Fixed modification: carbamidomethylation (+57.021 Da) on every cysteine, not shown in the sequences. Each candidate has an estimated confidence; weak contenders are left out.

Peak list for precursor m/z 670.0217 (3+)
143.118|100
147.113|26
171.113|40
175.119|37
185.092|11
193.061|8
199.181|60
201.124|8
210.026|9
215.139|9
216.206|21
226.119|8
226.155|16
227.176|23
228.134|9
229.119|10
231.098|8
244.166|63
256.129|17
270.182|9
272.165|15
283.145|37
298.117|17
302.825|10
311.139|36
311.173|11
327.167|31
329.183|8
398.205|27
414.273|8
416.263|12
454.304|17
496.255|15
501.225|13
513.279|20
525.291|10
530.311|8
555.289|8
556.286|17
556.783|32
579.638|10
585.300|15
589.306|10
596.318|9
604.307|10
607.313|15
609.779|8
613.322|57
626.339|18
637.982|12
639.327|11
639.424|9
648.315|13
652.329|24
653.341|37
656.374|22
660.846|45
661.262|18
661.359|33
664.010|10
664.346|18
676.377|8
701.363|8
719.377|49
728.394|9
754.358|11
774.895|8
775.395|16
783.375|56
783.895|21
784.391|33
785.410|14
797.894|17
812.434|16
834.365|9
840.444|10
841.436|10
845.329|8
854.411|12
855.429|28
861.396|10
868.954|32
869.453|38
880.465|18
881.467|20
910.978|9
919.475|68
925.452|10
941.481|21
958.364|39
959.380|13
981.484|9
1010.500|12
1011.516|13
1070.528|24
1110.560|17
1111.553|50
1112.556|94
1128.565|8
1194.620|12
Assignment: GITGIEDKEAW[+31.9898]HGKPLPK - probable
PTMs: dioxidation on W11 | Backbone bonds with an ion: 10 of 17 | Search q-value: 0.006 | From protein: Transketolase (Tkt, P40142) | Position in protein: 247-264 | Taxon: Mus musculus | Neutral mass: 2007.043 Da | Order not fixed by the main ion series: G1-I2, D7-K8, E9-H12, G13-K14, P15-L16
Peak labels: {"y1": 147.113, "y2": 244.166, "y4": 454.304, "y6": 639.424, "y10": 1194.620, "y12++": 719.377, "y13++": 783.895, "y14++": 840.444, "y15++": 868.954, "y15+++": 579.638, "y16++": 919.475, "y16+++": 613.322, "b2": 171.113, "b3": 272.165, "b4": 329.183, "y2-H2O": 226.155, "y10-NH3++": 589.306, "y13-H2O++": 774.895, "y13-NH3++": 775.395, "b4-H2O": 311.173, "b9-H2O": 925.452, "a2": 143.118, "precursor-H2O+++": 664.010, "precursor-NH3+++": 664.346, "y13++ isotope": 784.391, "y15++ isotope": 869.453}

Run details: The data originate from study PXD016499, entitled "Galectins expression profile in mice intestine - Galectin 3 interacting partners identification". The sample comes from Mus musculus. Conditions of this sample: strain: C57BL/6; material: jejunum enterocytes. The digestion used trypsin. Fragmentation = HCD.